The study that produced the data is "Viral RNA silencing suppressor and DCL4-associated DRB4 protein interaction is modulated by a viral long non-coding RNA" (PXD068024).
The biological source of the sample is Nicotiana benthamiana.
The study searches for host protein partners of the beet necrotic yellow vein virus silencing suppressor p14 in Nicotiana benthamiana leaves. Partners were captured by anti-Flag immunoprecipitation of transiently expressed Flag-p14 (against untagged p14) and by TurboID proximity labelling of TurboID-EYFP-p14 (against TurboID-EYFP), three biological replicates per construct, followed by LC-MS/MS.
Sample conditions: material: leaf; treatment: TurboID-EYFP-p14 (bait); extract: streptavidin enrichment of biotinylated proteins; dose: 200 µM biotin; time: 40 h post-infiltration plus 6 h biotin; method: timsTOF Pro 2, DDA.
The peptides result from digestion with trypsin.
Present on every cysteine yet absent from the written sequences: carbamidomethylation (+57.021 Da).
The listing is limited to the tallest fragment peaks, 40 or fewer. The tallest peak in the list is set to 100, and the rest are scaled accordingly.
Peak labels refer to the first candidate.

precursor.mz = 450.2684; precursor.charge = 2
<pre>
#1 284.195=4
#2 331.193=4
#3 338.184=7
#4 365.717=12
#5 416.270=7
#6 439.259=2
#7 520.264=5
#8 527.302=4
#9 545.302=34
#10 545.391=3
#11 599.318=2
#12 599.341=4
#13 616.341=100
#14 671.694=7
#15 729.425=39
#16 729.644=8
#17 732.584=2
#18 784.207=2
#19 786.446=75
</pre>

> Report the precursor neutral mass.
It is 898.522 Da, since (m/z − 1.00728) × 2 gives that value.

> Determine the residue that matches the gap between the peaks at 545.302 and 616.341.
A residue mass of 71.037, that of alanine (A), matches the observed gap of 71.039.

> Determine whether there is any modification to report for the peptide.
Nope.

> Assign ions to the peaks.
545.302  y4
616.341  y5 +A
729.425  y6 +L
786.446  y7 +G
284.195  b3 +LGL
599.318  y5-NH3

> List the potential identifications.
LGLAEQLR
How sure: high